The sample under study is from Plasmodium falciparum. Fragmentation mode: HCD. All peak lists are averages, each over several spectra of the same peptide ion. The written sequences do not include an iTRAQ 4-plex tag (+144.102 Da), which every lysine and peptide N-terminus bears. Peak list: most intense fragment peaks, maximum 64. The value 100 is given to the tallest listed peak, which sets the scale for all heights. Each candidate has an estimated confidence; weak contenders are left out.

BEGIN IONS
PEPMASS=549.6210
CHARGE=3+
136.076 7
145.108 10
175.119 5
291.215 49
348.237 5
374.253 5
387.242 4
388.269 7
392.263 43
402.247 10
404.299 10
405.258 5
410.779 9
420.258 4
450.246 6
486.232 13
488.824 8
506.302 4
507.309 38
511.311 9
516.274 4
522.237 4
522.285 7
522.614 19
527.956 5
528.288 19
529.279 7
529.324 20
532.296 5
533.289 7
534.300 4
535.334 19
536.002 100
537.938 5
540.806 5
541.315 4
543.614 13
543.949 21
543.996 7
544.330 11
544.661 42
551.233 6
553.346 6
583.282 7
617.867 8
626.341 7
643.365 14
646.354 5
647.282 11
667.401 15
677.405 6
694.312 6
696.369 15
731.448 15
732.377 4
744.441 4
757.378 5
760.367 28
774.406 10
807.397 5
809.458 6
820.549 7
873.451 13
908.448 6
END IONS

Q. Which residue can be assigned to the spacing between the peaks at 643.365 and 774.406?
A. Delta = 131.041; match: methionine (M) (residue mass 131.040).

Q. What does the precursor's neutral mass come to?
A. 1645.841 Da. Working: subtract the proton mass 1.00728 from the m/z, then multiply by 3.

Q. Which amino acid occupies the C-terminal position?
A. Lysine [K].

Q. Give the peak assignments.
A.
- 145.108: tag ion
- 291.215: y1
- 374.253: y2-H2O
- 392.263: y2
- 486.232: b3-CH4SO
- 511.311: y3-H2O
- 522.237: a3
- 528.288: p-CH4SO(3+)
- 529.324: y3
- 540.806: y8-NH3(2+)
- 541.315: y8-NH3(2+) M+1
- 543.614: p-H2O(3+)
- 543.949: p-NH3(3+)
- 583.282: b4-CH4SO
- 626.341: y4-NH3
- 643.365: y4
- 647.282: b4
- 696.369: b5-CH4SO
- 732.377: a5
- 757.378: y5-NH3
- 760.367: b5
- 774.406: y5
- 809.458: b6-CH4SO
- 873.451: b6

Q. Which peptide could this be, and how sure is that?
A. EM(+15.99)EPLIMNHTK
Chance of being right: 99%
Runners-up: none in contention

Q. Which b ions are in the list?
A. b4, b5 and b6.

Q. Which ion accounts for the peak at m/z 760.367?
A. At m/z 760.367: b5, corresponding to the first 5 residues (EMEPL), charge 1+.

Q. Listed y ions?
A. y1, y2, y3, y4 and y5.